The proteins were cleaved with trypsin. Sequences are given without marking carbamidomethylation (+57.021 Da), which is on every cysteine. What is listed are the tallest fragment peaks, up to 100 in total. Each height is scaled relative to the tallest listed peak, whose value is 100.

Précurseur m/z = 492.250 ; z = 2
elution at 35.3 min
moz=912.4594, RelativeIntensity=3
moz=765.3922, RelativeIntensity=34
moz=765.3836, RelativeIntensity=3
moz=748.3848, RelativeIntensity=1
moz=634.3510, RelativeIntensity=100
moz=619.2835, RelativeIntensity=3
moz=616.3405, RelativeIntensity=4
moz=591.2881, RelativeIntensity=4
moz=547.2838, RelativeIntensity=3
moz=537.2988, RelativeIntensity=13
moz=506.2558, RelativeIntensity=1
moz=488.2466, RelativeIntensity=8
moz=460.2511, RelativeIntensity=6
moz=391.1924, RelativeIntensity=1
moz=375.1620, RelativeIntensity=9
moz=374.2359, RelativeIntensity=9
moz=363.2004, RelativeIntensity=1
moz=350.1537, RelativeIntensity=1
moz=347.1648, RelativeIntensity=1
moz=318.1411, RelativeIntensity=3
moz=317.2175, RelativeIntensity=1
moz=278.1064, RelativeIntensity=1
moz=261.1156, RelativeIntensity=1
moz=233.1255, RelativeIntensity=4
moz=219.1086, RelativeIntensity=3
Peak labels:
mz,ion
317.2175,y3
374.2359,y4
537.2988,y5
634.3510,y6
765.3922,y7
912.4594,y8
219.1086,b2
350.1537,b3
318.1411,internal-PYG
375.1620,internal-PYGG
391.1924,internal-YGGI
488.2466,internal-PYGGI
Likeliest peptide: AFMPYGGIK
Certainty: 0.99
Other contenders: none
Molecular formula: C47H70N10O11S; Matched intensity: 85%; Backbone bonds with an ion: 6 of 8; Residues the ladder does not order: G7-K9